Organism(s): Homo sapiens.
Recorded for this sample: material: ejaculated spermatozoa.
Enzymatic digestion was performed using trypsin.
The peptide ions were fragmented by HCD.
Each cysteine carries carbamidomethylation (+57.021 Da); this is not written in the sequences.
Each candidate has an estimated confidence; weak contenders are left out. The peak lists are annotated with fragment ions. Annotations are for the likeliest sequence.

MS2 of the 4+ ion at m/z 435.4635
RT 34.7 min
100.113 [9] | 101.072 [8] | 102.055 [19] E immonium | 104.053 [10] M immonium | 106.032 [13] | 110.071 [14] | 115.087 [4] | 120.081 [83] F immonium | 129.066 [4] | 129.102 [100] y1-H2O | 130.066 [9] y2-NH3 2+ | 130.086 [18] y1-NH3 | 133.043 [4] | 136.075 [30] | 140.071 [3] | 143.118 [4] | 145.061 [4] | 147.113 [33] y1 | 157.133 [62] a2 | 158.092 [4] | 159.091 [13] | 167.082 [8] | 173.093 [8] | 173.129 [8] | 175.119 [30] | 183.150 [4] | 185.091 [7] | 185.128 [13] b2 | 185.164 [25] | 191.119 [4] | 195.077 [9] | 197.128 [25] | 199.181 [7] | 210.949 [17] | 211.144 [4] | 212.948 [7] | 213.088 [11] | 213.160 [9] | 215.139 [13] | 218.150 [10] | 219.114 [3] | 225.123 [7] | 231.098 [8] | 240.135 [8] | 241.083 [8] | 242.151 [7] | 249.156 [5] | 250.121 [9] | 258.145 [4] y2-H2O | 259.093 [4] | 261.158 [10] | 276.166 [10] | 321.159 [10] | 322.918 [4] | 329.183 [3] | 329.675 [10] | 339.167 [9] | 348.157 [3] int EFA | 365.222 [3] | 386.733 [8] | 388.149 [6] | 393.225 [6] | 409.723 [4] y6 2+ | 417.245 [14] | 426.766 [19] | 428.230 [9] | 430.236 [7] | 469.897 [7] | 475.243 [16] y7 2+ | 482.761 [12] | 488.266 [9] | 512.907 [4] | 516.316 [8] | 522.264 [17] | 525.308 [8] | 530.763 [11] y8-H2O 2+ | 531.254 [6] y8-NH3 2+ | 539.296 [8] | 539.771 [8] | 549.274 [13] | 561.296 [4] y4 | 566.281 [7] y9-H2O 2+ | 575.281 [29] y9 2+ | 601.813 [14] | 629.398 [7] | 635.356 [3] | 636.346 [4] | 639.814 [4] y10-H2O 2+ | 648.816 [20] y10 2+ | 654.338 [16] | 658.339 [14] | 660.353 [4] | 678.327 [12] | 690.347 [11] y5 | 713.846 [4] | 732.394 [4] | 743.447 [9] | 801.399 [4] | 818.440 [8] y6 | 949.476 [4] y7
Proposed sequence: ALEEFAEMKEREEK
Est. probability: 99%
Mods: none
Cleavages seen: 8 of 13
Protein match: Spermatogenesis-associated protein 17 (SPATA17, Q96L03)
Organism: Homo sapiens
Neutral mass: 1737.825 Da
Order taken from the database: A1-L2, A6-E7, R11-E13